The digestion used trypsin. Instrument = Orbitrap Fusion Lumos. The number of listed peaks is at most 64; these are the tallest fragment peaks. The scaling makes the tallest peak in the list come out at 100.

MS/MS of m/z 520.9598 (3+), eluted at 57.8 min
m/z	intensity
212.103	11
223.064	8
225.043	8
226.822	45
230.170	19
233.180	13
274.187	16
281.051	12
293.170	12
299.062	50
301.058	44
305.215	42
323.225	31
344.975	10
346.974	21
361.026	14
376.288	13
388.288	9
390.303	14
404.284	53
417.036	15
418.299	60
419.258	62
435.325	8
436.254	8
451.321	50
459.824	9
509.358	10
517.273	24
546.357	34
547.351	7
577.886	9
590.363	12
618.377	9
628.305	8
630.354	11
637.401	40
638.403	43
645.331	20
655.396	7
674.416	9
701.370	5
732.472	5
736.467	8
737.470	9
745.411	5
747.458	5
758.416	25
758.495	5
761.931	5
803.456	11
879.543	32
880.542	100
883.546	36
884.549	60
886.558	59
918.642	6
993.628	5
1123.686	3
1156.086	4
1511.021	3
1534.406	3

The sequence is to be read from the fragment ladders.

The 3+ precursor ion, m/z 520.9598, has neutral mass 1559.858 Da.

y ions read from the C-terminal end; the starting point is water plus a proton (19.018):
y2 274.187: +255.169 = maybe R + V; order not shown
y4 517.273: +243.086 = maybe D + Q, or E + N, or G + W; order not shown
y5 645.331: +128.058 = Q
y6 758.416: +113.085 = L/I
Remainder from the last y ion to MH+: 802.45 = a gap, not read here

b ions: N-terminus first, starting mass one proton (1.007):
b1 418.299: +417.292 = L/I with the terminal +304.21
b2 546.357: +128.058 = Q
b3 674.416: +128.059 = Q
b4 803.456: +129.040 = E

What the steps support is [TMTpro]-LQQELQ[gap 243.086][gap 255.169]; they leave the rest open. Each L may be isoleucine.

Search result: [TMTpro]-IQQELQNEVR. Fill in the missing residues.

243.086 Da is NE, whose residues add up to 243.086.
255.169 Da is VR, whose residues add up to 255.170.
Total: 1559.859 Da calculated, 1559.858 Da from the precursor.

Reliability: 99%
What each peak is:
274.187 → y2
305.215 → tag ion
390.303 → a1
418.299 → b1
517.273 → y4
546.357 → b2
628.305 → y5-NH3
645.331 → y5
674.416 → b3
758.416 → y6
803.456 → b4